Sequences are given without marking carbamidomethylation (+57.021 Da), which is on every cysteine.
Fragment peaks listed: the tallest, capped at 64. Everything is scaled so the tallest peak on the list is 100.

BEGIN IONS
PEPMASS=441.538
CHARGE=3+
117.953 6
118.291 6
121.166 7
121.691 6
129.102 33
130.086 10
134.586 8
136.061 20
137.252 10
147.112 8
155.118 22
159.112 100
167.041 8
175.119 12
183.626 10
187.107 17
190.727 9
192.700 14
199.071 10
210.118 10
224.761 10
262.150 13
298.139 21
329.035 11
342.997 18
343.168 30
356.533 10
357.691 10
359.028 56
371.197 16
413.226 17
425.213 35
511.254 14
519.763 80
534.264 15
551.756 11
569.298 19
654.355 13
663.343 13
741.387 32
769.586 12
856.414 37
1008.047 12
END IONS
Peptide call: SVS[Phospho]IDSTKYSR [99%]
Mods: phosphorylation on S3
Explained intensity: 45%
Annotated peaks: 159.112 = a2, 175.119 = y1, 187.107 = b2, 262.150 = y2, 371.197 = y6 2+, 425.213 = y3, 519.763 = y9-H3PO4 2+, 569.298 = y10-H3PO4 2+, 654.355 = y5, 741.387 = y6, 856.414 = y7

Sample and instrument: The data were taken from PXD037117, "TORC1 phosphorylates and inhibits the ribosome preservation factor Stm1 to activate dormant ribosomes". The study's record names Saccharomyces cerevisiae and Homo sapiens. Sample details: extract: phosphopeptides (Fe(III)-IMAC enrichment). Source instrument: Orbitrap Fusion Lumos.